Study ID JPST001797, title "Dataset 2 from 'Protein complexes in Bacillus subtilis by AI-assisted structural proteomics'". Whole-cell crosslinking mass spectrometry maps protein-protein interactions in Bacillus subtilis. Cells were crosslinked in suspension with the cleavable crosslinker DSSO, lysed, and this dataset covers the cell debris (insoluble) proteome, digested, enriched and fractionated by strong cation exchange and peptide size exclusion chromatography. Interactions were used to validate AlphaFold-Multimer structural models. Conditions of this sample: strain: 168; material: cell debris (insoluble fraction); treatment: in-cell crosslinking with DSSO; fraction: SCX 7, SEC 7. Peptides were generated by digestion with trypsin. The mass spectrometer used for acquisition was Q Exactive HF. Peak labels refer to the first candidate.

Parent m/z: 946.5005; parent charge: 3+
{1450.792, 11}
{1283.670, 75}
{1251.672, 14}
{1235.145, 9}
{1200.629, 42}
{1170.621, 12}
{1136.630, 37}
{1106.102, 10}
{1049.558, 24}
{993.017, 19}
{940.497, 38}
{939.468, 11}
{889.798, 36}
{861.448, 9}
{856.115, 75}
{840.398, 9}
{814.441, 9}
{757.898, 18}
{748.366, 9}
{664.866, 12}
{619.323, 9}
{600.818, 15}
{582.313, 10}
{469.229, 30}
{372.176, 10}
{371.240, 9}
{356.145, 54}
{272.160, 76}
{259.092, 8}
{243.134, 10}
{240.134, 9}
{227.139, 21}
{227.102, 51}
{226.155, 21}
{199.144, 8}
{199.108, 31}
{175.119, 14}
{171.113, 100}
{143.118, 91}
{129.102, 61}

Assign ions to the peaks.
175.119: y1
371.240: y3
619.323: y5
748.366: y6
861.448: y7
1200.629: y10
600.818: y10++
664.866: y11++
757.898: y13++
814.441: y14++
993.017: y17++
1049.558: y18++
1106.102: y19++
1170.621: y20++
1235.145: y21++
1283.670: y22++
856.115: y22+++
889.798: y23+++
171.113: b2
272.160: b3
1136.630: y10-CH4SO
1450.792: y13-CH4SO
1251.672: y22-CH4SO++
143.118: a2
940.497: precursor-H2O+++
199.108: internal TP
226.155: internal KP
227.102: internal PE
243.134: internal EI
259.092: internal EE
356.145: internal PEE
372.176: internal EEI
469.229: internal PEEI
582.313: internal PEEIL

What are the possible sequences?
- GLTPEEILEEVLGEKPEILETM[+15.9949]PVR [99%]